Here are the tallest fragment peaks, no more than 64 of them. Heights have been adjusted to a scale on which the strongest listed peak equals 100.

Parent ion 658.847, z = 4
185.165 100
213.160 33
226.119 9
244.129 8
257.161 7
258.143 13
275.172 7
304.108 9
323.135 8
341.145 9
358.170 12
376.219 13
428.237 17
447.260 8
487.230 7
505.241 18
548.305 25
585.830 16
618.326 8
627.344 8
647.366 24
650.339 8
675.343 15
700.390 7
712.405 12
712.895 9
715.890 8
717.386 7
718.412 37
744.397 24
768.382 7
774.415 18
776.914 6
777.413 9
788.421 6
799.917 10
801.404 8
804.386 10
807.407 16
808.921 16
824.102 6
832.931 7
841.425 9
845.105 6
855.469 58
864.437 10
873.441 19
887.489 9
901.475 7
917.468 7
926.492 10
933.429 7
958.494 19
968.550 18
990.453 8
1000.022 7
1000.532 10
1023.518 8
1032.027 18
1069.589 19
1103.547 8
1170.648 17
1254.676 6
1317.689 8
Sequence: VLNDKFGIEEGLM[Oxidation]TTIHAVTATQK
P(correct): 99%
Modified residues: oxidation on M13 | Molecular formula: C115H190N30O38S | Calculated monoisotopic mass: 2631.3578 Da | Matched intensity: 74% | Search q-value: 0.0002 | Residues whose order the peaks leave open: N3-K5, Q23-K24
Identified fragments:
275.172  y2
376.219  y3
447.260  y4
548.305  y5
647.366  y6
718.412  y7
855.469  y8
428.237  y8++
968.550  y9
1069.589  y10
1170.648  y11
585.830  y11++
1317.689  y12
715.890  y13++
744.397  y14++
808.921  y15++
873.441  y16++
958.494  y18++
1032.027  y19++
807.407  y22+++
845.105  y23+++
213.160  b2
717.386  b6
774.415  b7
887.489  b8
257.161  y2-H2O
258.143  y2-NH3
650.339  y12-H2O++
799.917  y15-H2O++
864.437  y16-H2O++
926.492  y18-CH4SO++
1023.518  y19-NH3++
185.165  a2
244.129  int(DK)
358.170  int(NDK)
505.241  int(NDKF)

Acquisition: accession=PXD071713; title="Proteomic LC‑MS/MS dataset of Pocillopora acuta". The sample originates from Pocillopora acuta. Sample conditions: material: whole larvae (pool of 10); time: planula larva. Enzymatic digestion was performed using trypsin. The instrument in this experiment was Q Exactive HF; ions were fragmented by HCD.